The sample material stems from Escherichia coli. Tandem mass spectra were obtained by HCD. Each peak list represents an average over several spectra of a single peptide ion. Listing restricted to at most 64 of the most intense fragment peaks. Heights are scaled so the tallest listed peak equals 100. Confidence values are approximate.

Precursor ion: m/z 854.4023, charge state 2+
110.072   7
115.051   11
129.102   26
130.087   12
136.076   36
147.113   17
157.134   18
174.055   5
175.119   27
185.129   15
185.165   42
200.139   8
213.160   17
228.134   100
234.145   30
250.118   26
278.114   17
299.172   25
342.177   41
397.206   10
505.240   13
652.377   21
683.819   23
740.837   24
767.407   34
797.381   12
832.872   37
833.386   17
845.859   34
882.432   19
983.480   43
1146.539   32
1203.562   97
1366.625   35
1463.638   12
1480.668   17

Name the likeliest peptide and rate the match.
NINYGYTDDRVYSK
Confidence: very strong, 99%
Other candidates: -

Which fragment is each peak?
129.102 → y1-H2O
130.087 → y1-NH3
136.076 → immonium Y
147.113 → y1
200.139 → a2
228.134 → b2
234.145 → y2
250.118 → internal NY-CO
278.114 → internal NY
342.177 → b3
397.206 → y3
505.240 → b4
652.377 → y5
683.819 → y11 2+
740.837 → y12 2+
767.407 → y6
797.381 → y13 2+
882.432 → y7
983.480 → y8
1146.539 → y9
1203.562 → y10
1366.625 → y11
1463.638 → y12-NH3
1480.668 → y12

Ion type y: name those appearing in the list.
y1, y2, y3, y5, y6, y7, y8, y9, y10, y11, y12 and y13.

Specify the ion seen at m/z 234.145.
The identity of the m/z 234.145 peak is y2: the last 2 residues (SK), charge 1+.

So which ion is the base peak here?
The signal at m/z 228.134 corresponds to b2, namely the first 2 residues (NI), charge 1+.

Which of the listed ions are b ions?
b2, b3 and b4.